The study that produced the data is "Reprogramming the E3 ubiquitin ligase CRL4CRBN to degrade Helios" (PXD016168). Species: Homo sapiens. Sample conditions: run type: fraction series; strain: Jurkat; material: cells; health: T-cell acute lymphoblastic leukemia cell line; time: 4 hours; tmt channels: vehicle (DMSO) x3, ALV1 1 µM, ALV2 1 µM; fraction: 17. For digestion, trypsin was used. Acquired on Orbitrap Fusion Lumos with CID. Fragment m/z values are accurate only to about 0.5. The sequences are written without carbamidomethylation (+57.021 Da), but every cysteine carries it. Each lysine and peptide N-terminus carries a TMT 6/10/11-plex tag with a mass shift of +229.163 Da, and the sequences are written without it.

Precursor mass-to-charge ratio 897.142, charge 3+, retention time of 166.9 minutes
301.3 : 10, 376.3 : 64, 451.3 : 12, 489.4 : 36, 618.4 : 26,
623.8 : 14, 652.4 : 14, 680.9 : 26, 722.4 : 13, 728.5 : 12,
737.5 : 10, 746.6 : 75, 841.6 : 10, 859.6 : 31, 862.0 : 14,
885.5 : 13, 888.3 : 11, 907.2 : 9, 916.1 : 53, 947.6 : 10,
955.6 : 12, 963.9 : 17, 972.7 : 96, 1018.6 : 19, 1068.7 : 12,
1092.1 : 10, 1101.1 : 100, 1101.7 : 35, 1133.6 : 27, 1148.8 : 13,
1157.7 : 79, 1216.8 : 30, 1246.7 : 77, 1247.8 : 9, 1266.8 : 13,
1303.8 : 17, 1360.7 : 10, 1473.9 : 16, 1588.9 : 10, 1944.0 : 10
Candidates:
1. APQET(fo)YADIGGLDNQIQEIK [medium]
Observed mass: 2688.404 Da
Identified fragments: 376.3 is y1 | 489.4 is y2 | 618.4 is y3 | 746.6 is y4 | 859.6 is y5 | 1101.7 is y7 | 1216.8 is y8 | 722.4 is y11²⁺ | 301.3 is b1 | 947.6 is b6 | 1018.6 is b7 | 1133.6 is b8 | 1246.7 is b9 | 623.8 is b9²⁺ | 1303.8 is b10 | 652.4 is b10²⁺ | 1360.7 is b11 | 680.9 is b11²⁺ | 1473.9 is b12 | 737.5 is b12²⁺ | 1588.9 is b13 | 916.1 is b15²⁺ | 1944.0 is b16 | 972.7 is b16²⁺ | 1101.1 is b18²⁺ | 1157.7 is b19²⁺ | 841.6 is y5-H2O | 907.2 is b15-H2O²⁺ | 1092.1 is b18-H2O²⁺ | 1148.8 is b19-H2O²⁺ | 728.5 is b12-H2O²⁺ or y4-H2O | 1247.8 is b9+i